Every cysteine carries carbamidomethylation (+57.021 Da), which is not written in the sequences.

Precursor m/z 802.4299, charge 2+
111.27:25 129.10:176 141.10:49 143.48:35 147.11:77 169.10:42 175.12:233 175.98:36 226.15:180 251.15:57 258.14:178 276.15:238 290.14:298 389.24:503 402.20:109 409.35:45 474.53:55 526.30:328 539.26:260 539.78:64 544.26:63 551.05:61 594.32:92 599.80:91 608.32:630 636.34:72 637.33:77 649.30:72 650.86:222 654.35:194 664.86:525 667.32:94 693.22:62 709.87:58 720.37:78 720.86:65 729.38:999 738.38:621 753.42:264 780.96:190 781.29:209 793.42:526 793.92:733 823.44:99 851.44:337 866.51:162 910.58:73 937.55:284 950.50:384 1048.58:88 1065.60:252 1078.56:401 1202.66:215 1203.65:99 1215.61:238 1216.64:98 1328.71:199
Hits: {"KGSEHQAIVQHLEK": "high"}
Elemental formula: C69H114N22O22
Calculated monoisotopic mass: 1602.8478 Da
Backbone bonds with an ion: 12 of 13
Protein match: Protein RRP5 homolog (PDCD11, Q14690)
Position in protein: 924-937
Protein's organism: Homo sapiens
Precursor neutral mass: 1602.845 Da
Peaks accounted for: 729.38 (b13^2+); 793.92 (p-NH3^2+); 608.32 (b11^2+); 738.38 (y13^2+); 793.42 (p-H2O^2+); 664.86 (b12^2+); 389.24 (y3); 1078.56 (b10); 950.50 (b9); 851.44 (b8); 526.30 (y4); 937.55 (y8); 753.42 (y6); 539.26 (b5); 1065.60 (y9); 1215.61 (b11); 276.15 (y2); 1202.66 (y10); 1328.71 (b12); 654.35 (y5); 258.14 (y2-H2O); 129.10 (y1-H2O); 866.51 (y7); 402.20 (b4); 823.44 (a8); 667.32 (b6); 599.80 (b11-NH3^2+); 1048.58 (y9-NH3); 720.37 (b13-H2O^2+); 147.11 (y1); 637.33 (y5-NH3); 636.34 (y5-H2O); 649.30 (b6-H2O); 720.86 (b13-NH3^2+); 539.78 (b10^2+); 709.87 (y12^2+); 251.15 (internal-HL); 169.10 (b2-NH3)

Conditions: This sample is of Homo sapiens origin. Recorded for this sample: method: label-free. Digested with trypsin. Precursors were fragmented using HCD.